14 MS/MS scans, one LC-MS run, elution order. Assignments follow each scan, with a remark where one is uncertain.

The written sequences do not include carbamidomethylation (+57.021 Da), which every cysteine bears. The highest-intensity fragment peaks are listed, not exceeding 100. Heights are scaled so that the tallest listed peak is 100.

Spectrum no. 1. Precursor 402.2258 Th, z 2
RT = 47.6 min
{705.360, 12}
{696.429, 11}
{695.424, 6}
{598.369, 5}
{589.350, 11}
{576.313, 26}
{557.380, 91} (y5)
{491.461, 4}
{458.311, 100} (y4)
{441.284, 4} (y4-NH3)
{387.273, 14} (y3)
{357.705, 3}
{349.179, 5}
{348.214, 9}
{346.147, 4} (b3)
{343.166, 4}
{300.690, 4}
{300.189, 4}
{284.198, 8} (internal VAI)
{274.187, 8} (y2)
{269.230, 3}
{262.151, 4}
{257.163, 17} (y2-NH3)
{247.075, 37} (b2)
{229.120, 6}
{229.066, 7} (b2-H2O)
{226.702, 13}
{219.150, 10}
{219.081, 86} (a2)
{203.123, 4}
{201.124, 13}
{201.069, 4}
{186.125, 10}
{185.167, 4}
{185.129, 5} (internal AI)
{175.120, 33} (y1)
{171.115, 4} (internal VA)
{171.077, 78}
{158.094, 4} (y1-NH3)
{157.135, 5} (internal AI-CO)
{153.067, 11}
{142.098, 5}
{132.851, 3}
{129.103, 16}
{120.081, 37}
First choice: DMVAIVR
Probability correct: 0.99
PTMs: none; Formula: C34H62N10O10S; Precursor error: -0.1 ppm; Explained intensity: 57%; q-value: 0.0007; Organism: Homo sapiens

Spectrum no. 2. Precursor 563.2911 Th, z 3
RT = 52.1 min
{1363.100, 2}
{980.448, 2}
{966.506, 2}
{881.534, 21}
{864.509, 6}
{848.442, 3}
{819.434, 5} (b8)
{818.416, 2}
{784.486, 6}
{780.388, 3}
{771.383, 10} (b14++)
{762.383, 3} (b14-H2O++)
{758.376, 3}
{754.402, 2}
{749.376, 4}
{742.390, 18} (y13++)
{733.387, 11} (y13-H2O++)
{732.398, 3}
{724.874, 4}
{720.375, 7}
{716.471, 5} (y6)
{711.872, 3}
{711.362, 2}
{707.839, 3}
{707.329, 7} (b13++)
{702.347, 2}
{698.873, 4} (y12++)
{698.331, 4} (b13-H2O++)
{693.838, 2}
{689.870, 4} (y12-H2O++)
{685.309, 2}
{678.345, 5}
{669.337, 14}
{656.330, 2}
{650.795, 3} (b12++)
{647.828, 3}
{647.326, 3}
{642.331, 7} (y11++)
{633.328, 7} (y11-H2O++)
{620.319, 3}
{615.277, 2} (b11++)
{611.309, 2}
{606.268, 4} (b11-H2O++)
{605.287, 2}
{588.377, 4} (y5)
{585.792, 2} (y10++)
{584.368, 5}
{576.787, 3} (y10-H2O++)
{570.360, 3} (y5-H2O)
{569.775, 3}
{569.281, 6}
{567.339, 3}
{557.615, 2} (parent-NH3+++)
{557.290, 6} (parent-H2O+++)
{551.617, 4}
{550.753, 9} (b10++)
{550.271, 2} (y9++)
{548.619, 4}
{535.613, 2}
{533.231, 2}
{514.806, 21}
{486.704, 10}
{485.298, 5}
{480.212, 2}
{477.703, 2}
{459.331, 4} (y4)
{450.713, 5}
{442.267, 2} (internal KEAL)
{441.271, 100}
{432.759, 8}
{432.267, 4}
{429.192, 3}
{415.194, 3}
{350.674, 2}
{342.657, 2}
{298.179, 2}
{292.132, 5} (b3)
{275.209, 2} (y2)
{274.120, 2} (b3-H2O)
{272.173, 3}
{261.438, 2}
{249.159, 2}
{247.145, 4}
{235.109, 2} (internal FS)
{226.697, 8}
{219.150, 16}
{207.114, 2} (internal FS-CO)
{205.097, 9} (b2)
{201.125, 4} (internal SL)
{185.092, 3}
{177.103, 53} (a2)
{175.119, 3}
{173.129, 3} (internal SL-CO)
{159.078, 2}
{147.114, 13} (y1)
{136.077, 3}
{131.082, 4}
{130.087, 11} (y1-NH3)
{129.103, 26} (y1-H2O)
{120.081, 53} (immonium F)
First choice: GFSLLATEDKEALKK with a calcium ion in place of two protons (+37.947 Da) (unlocalised)
Probability correct: 0.90
Organism: Homo sapiens

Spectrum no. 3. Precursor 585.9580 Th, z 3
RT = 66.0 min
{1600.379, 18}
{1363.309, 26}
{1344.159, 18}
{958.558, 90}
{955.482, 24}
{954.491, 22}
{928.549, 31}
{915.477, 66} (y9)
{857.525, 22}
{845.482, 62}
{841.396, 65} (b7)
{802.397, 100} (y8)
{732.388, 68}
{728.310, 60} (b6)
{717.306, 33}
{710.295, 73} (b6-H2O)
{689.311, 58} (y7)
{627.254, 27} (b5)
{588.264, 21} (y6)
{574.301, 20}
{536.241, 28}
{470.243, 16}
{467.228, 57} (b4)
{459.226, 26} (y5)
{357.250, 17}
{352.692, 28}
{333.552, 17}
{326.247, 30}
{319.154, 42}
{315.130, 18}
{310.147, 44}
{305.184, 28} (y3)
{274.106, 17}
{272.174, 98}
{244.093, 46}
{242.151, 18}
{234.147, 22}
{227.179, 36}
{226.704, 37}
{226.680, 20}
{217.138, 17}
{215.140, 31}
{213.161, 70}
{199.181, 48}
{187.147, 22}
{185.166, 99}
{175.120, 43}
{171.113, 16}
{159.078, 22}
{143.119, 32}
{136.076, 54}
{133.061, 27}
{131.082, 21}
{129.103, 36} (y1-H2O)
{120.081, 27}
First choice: HSLECTLILTEGD[-18.0106]SAK
Probability correct: 0.80

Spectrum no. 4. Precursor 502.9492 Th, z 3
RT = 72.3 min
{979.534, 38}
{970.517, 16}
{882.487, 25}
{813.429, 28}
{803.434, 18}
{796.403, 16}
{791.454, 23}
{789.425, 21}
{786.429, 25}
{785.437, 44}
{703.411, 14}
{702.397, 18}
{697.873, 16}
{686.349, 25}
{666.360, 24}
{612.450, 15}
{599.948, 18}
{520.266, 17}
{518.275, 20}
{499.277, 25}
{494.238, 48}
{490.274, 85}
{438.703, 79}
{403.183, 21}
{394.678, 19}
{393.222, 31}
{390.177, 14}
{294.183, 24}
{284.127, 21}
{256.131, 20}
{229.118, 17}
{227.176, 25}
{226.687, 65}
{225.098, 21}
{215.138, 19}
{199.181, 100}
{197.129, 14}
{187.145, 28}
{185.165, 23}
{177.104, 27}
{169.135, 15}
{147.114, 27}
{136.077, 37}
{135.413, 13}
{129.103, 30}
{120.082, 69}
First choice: no confident match

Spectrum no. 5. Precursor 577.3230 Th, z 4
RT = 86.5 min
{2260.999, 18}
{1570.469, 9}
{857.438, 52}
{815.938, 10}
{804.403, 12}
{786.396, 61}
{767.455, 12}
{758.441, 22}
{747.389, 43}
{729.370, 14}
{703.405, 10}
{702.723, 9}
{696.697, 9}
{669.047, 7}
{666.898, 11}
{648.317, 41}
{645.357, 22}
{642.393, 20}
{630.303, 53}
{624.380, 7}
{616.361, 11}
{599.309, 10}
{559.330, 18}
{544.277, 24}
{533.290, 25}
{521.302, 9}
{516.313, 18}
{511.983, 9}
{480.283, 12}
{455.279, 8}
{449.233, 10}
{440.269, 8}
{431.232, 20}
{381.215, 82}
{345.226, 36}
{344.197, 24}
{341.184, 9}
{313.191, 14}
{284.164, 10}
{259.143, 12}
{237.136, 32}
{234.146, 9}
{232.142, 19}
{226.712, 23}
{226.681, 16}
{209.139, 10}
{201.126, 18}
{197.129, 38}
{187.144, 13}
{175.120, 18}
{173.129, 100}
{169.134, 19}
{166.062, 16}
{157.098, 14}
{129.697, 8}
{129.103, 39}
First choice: unassigned

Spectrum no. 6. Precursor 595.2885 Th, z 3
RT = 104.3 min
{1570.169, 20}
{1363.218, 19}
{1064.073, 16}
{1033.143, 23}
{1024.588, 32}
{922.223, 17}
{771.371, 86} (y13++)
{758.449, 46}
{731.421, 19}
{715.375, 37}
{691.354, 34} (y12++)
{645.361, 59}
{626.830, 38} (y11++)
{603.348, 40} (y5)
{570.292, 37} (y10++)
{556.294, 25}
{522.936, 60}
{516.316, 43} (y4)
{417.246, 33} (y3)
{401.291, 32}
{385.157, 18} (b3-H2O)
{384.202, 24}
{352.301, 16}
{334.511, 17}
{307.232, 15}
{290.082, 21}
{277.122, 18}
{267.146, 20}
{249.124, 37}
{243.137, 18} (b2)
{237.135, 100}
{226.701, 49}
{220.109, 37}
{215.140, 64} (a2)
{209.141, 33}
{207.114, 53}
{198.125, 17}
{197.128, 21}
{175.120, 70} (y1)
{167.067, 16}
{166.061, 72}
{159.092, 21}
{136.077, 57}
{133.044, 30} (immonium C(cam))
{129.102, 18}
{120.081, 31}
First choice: EICELTGIDQSVLER and a sodium ion in place of a proton (+21.982 Da), position not fixed by the fragments
Probability correct: 0.90
Organism: Homo sapiens

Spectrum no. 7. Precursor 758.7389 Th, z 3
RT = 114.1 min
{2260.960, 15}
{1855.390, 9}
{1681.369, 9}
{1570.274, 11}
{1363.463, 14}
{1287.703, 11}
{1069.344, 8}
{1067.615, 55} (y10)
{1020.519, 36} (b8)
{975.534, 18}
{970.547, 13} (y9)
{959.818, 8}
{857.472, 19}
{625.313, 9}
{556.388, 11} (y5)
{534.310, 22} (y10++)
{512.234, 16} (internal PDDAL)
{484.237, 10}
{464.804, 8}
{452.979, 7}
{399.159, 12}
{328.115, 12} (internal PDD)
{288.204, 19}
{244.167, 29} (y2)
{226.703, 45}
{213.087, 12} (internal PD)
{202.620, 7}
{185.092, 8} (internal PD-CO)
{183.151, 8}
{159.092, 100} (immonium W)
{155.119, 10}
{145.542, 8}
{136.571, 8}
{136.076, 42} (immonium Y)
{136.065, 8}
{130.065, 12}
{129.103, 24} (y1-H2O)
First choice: KLSWVENYWPDDALLAKPK picked at isotope +1
Probability correct: 0.90
PTMs: none; Formula: C108H161N25O29; Explained intensity: 56%; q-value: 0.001; Organism: Homo sapiens

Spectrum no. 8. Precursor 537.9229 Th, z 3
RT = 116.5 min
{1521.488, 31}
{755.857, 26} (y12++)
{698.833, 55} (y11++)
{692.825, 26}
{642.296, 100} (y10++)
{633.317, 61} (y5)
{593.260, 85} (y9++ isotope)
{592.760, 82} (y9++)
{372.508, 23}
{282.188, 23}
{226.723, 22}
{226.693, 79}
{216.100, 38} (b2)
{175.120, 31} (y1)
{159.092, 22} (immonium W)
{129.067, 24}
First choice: TNLVWDEVSGQWR with a sodium ion in place of a proton (+21.982 Da); the site is not settled
Probability correct: 0.90
Organism: Homo sapiens

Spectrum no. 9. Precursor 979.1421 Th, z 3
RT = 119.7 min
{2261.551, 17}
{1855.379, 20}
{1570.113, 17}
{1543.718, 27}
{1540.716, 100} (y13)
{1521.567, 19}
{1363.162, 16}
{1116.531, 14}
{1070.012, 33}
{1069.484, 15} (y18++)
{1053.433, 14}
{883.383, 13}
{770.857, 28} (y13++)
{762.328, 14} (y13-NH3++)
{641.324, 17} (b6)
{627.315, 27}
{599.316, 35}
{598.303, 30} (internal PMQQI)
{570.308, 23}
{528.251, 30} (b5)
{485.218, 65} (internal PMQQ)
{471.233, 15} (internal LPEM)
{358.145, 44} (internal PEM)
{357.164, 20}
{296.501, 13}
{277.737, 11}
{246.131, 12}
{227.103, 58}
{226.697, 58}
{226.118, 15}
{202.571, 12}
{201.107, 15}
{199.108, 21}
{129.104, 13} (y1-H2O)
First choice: GLPEMLGVPMQQIPQCAGCNQHILDK picked at isotope +1
Probability correct: 0.55

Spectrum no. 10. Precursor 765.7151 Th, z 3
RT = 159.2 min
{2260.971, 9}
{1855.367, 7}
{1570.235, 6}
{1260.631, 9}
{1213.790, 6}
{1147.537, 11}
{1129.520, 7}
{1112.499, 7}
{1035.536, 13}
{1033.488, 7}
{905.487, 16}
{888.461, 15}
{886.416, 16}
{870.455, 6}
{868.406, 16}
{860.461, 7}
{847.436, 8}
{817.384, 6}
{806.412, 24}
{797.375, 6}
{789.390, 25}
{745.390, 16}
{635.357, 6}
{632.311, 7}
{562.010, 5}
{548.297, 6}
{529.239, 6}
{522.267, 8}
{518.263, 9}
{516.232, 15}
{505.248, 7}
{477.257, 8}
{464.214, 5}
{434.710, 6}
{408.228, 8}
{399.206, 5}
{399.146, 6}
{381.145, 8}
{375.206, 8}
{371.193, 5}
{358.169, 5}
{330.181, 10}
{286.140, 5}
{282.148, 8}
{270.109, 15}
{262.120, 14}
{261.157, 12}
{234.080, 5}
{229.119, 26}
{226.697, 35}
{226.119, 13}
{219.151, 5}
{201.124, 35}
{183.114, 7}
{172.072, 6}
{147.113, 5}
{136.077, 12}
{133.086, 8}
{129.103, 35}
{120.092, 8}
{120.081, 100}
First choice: unknown

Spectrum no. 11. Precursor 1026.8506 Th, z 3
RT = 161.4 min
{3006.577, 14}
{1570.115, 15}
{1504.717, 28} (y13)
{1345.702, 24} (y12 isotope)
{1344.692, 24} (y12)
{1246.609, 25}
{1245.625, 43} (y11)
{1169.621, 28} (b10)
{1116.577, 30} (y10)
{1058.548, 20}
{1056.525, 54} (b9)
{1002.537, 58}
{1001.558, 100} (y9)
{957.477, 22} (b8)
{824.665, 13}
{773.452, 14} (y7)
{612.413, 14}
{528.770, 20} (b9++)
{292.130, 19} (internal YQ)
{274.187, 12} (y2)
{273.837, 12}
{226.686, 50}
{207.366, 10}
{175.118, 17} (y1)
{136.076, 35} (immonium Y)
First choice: LFNHTACLVLYQLCVEDPMATVVEVR picked at isotope +1
Probability correct: 0.90
PTMs: only the fixed ones; Formula: C136H217N35O40S3; Explained intensity: 67%; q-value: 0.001; Organism: Homo sapiens

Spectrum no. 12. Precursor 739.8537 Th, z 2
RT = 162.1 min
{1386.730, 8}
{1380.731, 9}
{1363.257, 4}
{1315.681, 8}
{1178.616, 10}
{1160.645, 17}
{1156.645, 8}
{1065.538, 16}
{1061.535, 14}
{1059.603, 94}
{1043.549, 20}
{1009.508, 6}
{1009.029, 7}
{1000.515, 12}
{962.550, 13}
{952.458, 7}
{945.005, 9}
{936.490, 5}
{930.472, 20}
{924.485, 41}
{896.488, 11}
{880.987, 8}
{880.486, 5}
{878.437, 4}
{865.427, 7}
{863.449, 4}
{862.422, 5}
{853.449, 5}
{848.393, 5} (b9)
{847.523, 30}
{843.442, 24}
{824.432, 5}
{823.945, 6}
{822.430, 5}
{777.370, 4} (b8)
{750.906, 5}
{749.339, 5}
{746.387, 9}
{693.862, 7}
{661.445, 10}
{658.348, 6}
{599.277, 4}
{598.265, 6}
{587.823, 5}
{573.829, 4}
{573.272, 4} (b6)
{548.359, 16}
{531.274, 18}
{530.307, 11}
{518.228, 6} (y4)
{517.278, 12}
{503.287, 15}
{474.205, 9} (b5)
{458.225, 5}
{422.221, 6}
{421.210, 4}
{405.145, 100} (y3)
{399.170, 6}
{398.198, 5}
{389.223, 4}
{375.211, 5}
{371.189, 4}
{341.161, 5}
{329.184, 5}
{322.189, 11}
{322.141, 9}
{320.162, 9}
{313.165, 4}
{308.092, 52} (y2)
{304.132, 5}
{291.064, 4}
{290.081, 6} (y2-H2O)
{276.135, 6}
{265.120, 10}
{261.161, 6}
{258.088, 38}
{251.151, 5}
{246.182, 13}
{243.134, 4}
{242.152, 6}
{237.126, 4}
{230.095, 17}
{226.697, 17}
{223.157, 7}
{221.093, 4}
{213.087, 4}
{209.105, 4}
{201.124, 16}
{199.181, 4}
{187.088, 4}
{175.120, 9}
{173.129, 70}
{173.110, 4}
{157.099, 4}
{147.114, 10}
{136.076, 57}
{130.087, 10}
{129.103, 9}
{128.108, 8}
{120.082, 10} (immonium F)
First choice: VADGMVFGALLPCE
Probability correct: 0.99
PTMs: only the fixed ones; Formula: C65H103N15O20S2; Precursor error: -1.1 ppm; Explained intensity: 16%; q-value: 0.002; Organism: Homo sapiens

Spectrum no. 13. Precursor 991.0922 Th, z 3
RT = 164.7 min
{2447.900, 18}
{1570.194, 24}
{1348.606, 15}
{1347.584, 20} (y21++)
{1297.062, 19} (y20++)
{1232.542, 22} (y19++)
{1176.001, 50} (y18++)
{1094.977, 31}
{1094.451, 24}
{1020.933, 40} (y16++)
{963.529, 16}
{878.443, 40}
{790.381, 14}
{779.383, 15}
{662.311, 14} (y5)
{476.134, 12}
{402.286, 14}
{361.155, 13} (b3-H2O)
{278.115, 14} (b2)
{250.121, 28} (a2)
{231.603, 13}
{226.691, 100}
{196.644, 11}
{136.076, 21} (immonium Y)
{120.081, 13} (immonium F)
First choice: NYTEIYFPDMQEEEAWLQQCAQR + a sodium ion in place of a proton (+21.982 Da) (site open)
Probability correct: 0.40

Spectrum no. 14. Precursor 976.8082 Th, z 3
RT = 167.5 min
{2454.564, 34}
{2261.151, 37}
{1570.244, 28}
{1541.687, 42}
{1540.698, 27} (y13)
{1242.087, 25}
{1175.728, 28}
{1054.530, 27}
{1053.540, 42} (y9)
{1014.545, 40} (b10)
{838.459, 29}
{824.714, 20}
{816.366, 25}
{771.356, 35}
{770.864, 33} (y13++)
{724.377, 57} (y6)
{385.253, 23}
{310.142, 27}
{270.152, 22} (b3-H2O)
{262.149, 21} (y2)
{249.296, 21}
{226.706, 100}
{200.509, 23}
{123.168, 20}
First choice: LSSAVTDLNIIMEPTECSELSEFVSR picked at isotope +1
Probability correct: 0.60

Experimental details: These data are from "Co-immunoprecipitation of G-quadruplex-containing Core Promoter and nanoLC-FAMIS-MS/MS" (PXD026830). Organism: Homo sapiens. The study asks how G-quadruplex structures in core promoter DNA influence transcription by identifying nuclear proteins that bind a biotin-labeled G4-forming core promoter DNA. Pull-downs with HEK293T nuclear extract were done with or without the G4-stabilizing ligand TMPyP4 (20 µM). Sample details: strain: HEK293T; material: nuclear extract; extract: pull-down with biotinylated G4-containing core promoter DNA; treatment: vehicle (DMSO). Enzyme: trypsin. The measurements used Orbitrap Exploris 480 as the mass spectrometer and HCD for fragmentation.